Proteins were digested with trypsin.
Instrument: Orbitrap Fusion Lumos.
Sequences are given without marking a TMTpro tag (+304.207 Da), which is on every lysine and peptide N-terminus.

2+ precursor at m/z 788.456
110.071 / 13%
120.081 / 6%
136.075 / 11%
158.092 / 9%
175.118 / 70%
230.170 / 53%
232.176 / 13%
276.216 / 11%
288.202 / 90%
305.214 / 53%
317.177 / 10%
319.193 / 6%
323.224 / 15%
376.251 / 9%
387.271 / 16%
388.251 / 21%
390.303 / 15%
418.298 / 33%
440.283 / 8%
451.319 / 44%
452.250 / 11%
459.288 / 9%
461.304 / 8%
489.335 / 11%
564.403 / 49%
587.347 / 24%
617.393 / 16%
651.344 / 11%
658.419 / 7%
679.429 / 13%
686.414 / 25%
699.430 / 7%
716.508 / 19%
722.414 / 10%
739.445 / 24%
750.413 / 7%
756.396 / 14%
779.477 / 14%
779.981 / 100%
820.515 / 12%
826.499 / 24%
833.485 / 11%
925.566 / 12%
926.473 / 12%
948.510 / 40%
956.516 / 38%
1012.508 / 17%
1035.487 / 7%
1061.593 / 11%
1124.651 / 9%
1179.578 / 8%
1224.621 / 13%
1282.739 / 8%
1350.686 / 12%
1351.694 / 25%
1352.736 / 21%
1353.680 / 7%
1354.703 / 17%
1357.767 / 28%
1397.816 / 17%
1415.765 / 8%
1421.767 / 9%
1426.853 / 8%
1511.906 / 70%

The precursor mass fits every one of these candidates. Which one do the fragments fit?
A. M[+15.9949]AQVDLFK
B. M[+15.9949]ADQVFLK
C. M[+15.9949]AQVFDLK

Answer: C
Totals of matched b and y ions: 7 for A, 5 for B and 10 for C.

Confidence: confident
Peaks accounted for: 305.214: whole tag, 564.403: y2, 451.319: y1, 948.510: b6-CH4SO, 686.414: b4-CH4SO, 826.499: y4, 587.347: b3-CH4SO, 1012.508: b6, 679.429: y3, 925.566: y5, 452.250: b1, 651.344: b3, 1061.593: b7-CH4SO, 833.485: b5-CH4SO, 722.414: a4, 459.288: b2-CH4SO, 1124.651: y7, 750.413: b4, 120.081: imm. F